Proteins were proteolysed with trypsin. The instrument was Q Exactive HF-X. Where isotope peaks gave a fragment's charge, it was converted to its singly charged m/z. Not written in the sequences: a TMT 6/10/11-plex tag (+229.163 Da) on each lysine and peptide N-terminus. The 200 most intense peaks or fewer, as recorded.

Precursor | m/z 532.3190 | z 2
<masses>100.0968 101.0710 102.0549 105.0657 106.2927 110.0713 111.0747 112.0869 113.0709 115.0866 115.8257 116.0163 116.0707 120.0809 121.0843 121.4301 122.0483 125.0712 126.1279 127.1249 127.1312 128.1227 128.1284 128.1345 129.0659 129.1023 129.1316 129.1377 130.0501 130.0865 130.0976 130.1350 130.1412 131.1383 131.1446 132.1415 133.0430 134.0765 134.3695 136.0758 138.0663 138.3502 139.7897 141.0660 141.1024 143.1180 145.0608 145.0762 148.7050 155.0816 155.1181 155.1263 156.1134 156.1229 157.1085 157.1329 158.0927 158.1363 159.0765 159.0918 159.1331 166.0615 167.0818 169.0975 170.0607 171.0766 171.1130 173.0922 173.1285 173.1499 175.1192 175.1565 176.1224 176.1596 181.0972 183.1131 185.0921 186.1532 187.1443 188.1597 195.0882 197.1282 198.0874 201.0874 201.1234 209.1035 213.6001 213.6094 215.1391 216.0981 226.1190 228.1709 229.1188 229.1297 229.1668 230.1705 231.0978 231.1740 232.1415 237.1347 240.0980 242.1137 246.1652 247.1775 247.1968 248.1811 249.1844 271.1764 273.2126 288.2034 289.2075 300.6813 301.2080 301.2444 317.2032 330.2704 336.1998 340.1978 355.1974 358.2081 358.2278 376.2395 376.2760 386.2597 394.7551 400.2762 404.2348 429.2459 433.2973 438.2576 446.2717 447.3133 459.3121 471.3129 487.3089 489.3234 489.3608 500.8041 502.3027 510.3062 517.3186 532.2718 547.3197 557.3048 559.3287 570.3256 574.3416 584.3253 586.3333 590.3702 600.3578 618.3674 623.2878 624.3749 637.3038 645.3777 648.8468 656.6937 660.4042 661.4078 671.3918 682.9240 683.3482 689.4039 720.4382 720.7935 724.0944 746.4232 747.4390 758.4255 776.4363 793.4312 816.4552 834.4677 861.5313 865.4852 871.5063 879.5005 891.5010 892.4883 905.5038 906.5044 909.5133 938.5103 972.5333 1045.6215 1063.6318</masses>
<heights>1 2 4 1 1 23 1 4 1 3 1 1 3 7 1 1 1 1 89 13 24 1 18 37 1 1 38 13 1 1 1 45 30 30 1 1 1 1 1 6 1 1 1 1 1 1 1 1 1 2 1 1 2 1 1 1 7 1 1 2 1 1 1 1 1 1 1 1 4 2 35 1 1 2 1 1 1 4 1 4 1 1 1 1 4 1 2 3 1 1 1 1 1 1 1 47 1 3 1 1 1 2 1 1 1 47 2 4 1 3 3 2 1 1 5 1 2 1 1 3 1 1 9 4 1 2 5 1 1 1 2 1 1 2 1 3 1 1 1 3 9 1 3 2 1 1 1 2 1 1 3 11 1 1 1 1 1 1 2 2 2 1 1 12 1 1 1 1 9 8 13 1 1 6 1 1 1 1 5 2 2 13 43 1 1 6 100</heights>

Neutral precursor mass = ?
The m/z less the proton mass (1.00728), all multiplied by 2, is 1062.623 Da.

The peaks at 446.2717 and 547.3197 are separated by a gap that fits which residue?
For a gap of 101.0480, the match is threonine (T), with residue mass 101.0477.

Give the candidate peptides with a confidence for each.
SSITASLR
Certainty: almost certain, 99%
Other contenders: none in contention

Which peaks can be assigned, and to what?
175.12 y1 | 288.20 y2 | 446.27 y4 | 547.32 y5 | 660.40 y6 | 747.44 y7 | 317.20 b1 | 404.23 b2 | 517.32 b3 | 618.37 b4 | 689.40 b5 | 776.44 b6 | 157.11 y1-H2O | 158.09 y1-NH3 | 271.18 y2-NH3 | 358.21 y3-NH3 | 429.25 y4-NH3 | 600.36 b4-H2O | 671.39 b5-H2O | 758.43 b6-H2O | 871.51 b7-H2O | 289.21 a1 | 376.24 a2 | 489.32 a3 | 590.37 a4 | 661.41 a5 | 1063.63 precursor | 112.09 Imm-R-NH3 | 230.17 cleaved tag | 126.13 tag reporter | 127.12 tag reporter | 127.13 tag reporter | 128.12 tag reporter | 128.13 tag reporter | 128.13 tag reporter | 129.13 tag reporter | 129.14 tag reporter | 130.14 tag reporter | 130.14 tag reporter | 131.14 tag reporter | 131.14 tag reporter | 132.14 tag reporter 13C | 176.12 y1 13C | 231.17 cleaved tag 13C